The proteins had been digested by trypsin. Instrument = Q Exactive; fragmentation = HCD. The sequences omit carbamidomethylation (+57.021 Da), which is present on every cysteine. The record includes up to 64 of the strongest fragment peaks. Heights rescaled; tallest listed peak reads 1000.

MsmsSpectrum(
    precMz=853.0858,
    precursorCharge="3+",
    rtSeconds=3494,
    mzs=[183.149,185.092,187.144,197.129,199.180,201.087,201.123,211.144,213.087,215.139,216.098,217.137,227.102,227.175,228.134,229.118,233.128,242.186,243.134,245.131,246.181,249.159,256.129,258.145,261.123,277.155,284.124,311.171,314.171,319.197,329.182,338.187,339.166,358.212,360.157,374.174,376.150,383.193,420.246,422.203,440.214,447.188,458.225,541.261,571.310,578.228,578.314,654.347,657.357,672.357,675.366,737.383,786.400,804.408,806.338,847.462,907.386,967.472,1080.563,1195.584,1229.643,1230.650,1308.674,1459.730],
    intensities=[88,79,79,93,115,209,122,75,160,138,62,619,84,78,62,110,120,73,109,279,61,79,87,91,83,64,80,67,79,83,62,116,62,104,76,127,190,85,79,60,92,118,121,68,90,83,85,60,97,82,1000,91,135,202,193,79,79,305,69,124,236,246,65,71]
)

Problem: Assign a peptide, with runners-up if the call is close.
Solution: AEISGLTPYDAMLDLYEPGTTTAK
Reliability: firm

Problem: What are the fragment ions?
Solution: 187.144 [internal LT-CO] | 197.129 [internal LT-H2O] | 201.087 [b(2)] | 201.123 [y(2)-NH3] | 215.139 [internal LT] | 217.137 [internal ML-CO] | 227.102 [internal EP] | 229.118 [internal LD] | 233.128 [internal PY-CO] | 243.134 [internal EI] | 245.131 [internal ML] | 249.159 [internal LY-CO] | 256.129 [internal PGT] | 258.145 [internal ISG] | 261.123 [internal PY] | 277.155 [internal LY] | 284.124 [internal EPG] | 314.171 [b(3)] | 319.197 [y(3)] | 329.182 [y(7)-H2O^2] | 338.187 [y(7)^2] | 360.157 [internal MLD] | 376.150 [internal PYD] | 383.193 [b(4)-H2O] | 420.246 [y(4)] | 440.214 [b(5)-H2O] | 447.188 [internal PYDA] | 458.225 [b(5)] | 571.310 [b(6)] | 578.228 [internal PYDAM] | 578.314 [y(6)] | 654.347 [b(7)-H2O] | 657.357 [y(7)-H2O] | 672.357 [b(7)] | 675.366 [y(7)] | 786.400 [y(8)-H2O] | 804.408 [y(8)] | 967.472 [y(9)] | 1080.563 [y(10)] | 1195.584 [y(11)] | 1308.674 [y(12)]

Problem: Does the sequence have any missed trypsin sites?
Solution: None.